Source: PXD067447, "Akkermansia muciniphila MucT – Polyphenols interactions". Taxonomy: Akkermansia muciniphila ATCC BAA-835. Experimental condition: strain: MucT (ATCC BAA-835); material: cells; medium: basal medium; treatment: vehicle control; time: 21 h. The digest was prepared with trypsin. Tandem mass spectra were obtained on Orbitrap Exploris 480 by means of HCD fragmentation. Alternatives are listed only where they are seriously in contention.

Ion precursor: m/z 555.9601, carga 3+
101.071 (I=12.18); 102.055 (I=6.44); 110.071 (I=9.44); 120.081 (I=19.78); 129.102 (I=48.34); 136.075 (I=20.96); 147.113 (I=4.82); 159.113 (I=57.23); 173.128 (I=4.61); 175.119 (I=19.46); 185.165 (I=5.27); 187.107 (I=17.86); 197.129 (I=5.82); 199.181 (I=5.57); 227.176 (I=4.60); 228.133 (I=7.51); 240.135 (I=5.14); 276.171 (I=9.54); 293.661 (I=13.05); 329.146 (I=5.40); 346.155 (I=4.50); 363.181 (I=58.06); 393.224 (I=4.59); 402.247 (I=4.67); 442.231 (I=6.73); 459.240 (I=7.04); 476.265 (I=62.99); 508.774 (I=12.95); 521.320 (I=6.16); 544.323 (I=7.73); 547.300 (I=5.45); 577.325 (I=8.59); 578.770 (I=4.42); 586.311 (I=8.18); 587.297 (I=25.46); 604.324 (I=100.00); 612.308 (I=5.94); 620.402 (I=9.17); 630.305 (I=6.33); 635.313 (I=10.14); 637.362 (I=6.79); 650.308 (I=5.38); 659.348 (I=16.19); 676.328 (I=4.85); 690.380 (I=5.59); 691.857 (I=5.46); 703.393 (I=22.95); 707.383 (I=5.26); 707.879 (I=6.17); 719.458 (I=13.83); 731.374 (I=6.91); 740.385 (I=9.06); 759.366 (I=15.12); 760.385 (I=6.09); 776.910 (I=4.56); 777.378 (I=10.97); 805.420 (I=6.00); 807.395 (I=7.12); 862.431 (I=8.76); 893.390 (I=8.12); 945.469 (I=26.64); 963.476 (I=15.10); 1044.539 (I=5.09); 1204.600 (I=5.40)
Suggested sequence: SVFKLDDGTVQLGMR (very high)
Theoretical neutral mass: 1664.8556 Da
Precursor mass error: +1.7 ppm
Cleavages seen: 9 of 14
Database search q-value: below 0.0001
Protein match: Phospholipid/glycerol acyltransferase (Amuc_0339, B2UMX2)
Position in protein: 820-834
Protein's organism: Akkermansia muciniphila
Precursor neutral mass: 1664.858 Da
Stretches of unproven order: S1-V2, F3-K4, L5-D6, D7-G8, G13-M14
Fragment matches: 175.119 y1 | 363.181 y3 | 476.265 y4 | 604.324 y5 | 703.393 y6 | 1204.600 y11 | 740.385 y13(2+) | 187.107 b2 | 690.380 b6 | 862.431 b8 | 963.476 b9 | 346.155 y3-17 | 459.240 y4-17 | 587.297 y5-17 | 731.374 y13-18(2+) | 945.469 b9-18 | 1044.539 b10-18 | 159.113 a2 | 228.133 VQ internal | 276.171 FK internal | 101.071 Q immonium | 120.081 F immonium